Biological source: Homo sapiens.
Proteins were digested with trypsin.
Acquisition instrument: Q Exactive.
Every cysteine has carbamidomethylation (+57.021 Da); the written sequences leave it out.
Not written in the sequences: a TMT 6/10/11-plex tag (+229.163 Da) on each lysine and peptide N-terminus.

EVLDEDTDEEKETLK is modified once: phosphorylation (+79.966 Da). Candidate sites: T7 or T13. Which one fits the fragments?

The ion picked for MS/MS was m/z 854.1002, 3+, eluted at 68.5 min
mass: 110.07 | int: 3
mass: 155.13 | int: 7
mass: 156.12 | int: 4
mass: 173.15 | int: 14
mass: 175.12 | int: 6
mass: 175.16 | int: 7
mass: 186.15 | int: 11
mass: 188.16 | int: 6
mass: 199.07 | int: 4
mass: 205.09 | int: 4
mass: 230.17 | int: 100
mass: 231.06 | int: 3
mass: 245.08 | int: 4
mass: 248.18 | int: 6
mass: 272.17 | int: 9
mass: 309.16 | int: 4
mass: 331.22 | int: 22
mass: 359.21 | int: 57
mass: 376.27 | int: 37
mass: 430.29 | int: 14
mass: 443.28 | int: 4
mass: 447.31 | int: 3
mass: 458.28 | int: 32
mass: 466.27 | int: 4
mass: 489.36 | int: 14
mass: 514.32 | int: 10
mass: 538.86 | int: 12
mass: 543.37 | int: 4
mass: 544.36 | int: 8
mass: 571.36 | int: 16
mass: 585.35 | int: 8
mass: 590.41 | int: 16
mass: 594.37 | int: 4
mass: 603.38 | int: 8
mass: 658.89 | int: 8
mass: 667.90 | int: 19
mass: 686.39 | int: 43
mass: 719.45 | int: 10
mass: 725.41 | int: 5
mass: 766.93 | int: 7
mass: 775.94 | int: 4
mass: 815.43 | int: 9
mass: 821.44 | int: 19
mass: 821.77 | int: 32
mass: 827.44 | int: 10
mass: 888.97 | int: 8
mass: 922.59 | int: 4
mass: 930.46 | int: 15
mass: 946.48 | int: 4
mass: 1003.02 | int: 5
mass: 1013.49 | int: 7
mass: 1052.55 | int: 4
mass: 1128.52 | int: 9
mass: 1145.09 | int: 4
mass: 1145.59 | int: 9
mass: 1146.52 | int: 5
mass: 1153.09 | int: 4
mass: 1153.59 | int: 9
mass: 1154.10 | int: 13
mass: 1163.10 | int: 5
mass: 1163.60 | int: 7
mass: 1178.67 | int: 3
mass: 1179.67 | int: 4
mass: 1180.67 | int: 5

The site that agrees with y_5^2+ at 538.86, y_3 at 590.41 and y_7^2+ at 667.90 is T7 and not T13. Result: site T7, EVLDEDT(ph)DEEKETLK.

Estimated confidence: secure, 99%
Interpreted peaks: y_1 (376.27), y_2 (489.36), y_3 (590.41), y_4 (719.45), y_5^2+ (538.86), y_6^2+ (603.38), y_7^2+ (667.90), y_8^2+ (725.41), b_1 (359.21), b_2 (458.28), b_3 (571.36), b_4 (686.39), b_5 (815.43), b_6 (930.46), y_6-18^2+ (594.37), y_7-18^2+ (658.89), y_9-98^2+ (766.93), y_11-98^2+ (888.97), y_12-98^2+ (946.48), y_13-98^2+ (1003.02), y_14-98^2+ (1052.55), b_7-98 (1013.49), b_8-98 (1128.52), a_1 (331.22), a_2 (430.29), a_3 (543.37), prec-98^3+ (821.44), DE internal (245.08), cleaved tag (230.17), prec-98^3+ M+1 (821.77)